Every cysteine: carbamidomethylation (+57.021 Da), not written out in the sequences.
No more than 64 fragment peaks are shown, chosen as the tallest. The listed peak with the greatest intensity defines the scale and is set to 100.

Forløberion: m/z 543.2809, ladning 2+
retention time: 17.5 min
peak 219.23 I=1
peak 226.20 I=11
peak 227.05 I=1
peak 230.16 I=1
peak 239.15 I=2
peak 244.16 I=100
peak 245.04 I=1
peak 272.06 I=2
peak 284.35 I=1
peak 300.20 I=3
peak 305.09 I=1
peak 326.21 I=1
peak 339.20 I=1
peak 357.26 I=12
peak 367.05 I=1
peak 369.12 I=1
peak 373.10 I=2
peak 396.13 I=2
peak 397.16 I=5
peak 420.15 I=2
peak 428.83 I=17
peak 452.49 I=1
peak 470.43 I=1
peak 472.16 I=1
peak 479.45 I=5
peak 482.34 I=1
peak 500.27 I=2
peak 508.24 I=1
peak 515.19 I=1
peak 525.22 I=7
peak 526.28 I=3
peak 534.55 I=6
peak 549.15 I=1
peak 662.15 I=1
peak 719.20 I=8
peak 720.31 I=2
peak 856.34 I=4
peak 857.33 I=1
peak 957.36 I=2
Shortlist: {"KTHGLENMR": 0.99}
Chemical formula: C44H76N16O14S | Calculated monoisotopic mass: 1084.5448 Da | Error: +2.3 ppm | Intensity explained: 19% | Backbone bonds with an ion: 4 of 8 | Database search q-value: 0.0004 | Protein: Teichoic acid poly(glycerol phosphate) polymerase (tagF, P13485) | Location: 227-235 | Measured neutral mass: 1084.547 Da | Order not fixed by the main ion series: G4-E6, N7-R9
Identified fragments: 428.83 (y_7 2+); 719.20 (y_6); 479.45 (y_8 2+); 856.34 (y_7); 720.31 (y_6 iso1); 957.36 (y_8); 420.15 (y_3); 857.33 (y_7 iso1)

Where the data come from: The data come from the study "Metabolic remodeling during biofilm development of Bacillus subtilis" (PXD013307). The analysed material came from Bacillus subtilis subsp. subtilis NCIB 3610 = ATCC 6051 = DSM 10. Digestion protease: trypsin. Peptides were fragmented with HCD. Fragment tolerance: 0.5 m/z.